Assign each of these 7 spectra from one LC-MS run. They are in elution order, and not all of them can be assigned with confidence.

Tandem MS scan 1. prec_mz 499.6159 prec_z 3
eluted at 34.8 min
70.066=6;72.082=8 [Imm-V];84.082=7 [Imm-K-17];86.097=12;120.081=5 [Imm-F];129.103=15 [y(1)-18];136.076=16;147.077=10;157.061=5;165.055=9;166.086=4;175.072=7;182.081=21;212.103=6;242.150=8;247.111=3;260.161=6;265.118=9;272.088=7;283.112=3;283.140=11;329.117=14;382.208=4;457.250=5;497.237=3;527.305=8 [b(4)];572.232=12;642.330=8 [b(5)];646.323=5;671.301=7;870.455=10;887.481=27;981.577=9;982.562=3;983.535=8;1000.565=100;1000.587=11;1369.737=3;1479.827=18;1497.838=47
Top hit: RRVDDFKKAFSK
Estimated probability: 0.60
Runners-up: n/a

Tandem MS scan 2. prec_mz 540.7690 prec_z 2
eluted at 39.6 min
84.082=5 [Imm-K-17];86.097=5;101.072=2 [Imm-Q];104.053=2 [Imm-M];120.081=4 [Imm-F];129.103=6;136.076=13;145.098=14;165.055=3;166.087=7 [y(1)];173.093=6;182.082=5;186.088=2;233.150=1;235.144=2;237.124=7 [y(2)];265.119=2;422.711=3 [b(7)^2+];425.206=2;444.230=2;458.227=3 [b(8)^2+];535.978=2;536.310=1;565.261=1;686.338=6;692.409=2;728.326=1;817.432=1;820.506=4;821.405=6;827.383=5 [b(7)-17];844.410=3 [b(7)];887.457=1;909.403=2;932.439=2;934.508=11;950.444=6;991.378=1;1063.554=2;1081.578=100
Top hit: KRQDMANAF
Estimated probability: 0.90
Runners-up: n/a
Elemental formula: C45H73N15O14S; Residues whose order the peaks leave open: K1-N7

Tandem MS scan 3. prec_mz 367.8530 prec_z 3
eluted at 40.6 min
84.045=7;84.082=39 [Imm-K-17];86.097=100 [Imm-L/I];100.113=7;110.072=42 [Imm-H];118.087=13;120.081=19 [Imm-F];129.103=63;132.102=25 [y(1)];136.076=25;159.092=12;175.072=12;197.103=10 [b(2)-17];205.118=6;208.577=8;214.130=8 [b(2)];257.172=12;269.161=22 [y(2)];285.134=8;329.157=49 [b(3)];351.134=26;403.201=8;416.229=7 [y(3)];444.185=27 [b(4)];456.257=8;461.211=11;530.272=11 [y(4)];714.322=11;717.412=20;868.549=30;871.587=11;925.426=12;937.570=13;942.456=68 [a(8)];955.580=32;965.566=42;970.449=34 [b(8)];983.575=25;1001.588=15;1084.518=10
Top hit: GRDDKNFHL
Estimated probability: 0.99
Runners-up: n/a
Elemental formula: C47H72N16O15; Residues whose order the peaks leave open: G1-R2

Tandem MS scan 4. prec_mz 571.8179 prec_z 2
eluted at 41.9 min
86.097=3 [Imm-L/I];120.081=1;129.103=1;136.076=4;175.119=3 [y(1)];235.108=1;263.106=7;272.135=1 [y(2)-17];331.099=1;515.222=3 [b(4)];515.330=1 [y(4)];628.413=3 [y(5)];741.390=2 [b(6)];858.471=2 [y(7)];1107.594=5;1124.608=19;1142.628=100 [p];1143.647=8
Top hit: QRDDILINR
Estimated probability: 0.90
Runners-up: n/a
Elemental formula: C47H83N17O16; Residues whose order the peaks leave open: Q1-R2, I7-N8

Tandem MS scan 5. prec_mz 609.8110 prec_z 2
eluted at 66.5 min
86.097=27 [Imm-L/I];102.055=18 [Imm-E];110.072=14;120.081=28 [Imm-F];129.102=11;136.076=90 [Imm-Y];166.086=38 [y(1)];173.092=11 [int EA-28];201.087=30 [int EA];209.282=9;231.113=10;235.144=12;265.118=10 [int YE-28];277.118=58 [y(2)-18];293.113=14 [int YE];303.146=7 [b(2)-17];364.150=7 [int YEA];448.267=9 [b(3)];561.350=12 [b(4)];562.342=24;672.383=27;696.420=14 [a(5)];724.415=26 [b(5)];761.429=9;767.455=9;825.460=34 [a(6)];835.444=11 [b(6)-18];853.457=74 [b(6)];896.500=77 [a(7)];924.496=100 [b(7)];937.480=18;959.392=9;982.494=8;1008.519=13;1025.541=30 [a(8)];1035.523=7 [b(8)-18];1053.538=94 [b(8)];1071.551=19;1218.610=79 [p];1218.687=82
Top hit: RYKLYEAEF
Estimated probability: 0.99
Runners-up: n/a
Elemental formula: C58H83N13O16; Residues whose order the peaks leave open: R1-K3

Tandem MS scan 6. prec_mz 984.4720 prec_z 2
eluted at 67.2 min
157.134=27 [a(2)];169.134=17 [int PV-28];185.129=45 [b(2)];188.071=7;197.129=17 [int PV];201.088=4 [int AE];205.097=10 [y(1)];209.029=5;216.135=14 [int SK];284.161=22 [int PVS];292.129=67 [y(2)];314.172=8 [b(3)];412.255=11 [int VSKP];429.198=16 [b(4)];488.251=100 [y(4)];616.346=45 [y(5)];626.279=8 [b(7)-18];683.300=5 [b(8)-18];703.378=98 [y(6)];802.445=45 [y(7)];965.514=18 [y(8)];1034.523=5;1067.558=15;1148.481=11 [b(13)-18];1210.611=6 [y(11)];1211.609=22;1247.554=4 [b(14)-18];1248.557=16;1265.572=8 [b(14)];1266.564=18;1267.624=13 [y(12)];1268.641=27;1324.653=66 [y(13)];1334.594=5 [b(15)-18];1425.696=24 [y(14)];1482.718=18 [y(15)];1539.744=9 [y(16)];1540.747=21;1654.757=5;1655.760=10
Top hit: LAEDGGTGGGSTYVSKPVSW
Estimated probability: 0.99
Runners-up: n/a
Elemental formula: C86H130N22O31; Residues whose order the peaks leave open: L1-A2, G10-T12, P17-V18

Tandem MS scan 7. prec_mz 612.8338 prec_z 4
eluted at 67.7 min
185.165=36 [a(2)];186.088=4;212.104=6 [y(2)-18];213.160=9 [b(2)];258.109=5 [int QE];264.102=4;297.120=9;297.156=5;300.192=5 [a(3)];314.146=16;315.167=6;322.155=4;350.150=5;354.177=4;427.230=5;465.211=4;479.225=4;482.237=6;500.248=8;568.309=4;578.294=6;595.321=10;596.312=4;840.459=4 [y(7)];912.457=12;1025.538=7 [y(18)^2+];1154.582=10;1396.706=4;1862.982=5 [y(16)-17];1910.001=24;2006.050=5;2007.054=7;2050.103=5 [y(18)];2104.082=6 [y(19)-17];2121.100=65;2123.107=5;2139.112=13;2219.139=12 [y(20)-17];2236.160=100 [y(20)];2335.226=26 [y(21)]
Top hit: LVDAAVQRAAELELEKKQEPNP
Estimated probability: 0.60
Runners-up: n/a

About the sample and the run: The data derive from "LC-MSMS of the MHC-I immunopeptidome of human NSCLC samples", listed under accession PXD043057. The sample was sourced from Homo sapiens. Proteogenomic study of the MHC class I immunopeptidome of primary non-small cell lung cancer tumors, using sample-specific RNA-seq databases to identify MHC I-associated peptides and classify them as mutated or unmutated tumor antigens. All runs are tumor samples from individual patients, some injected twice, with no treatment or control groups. Conditions of this sample: material: lung tumor tissue; clinical group: non-small cell lung carcinoma; extract: MHC class I immunoprecipitation (W6/32), eluted peptides. A protease was not used on the sample before the peptides were measured. MS instrument: orbitrap.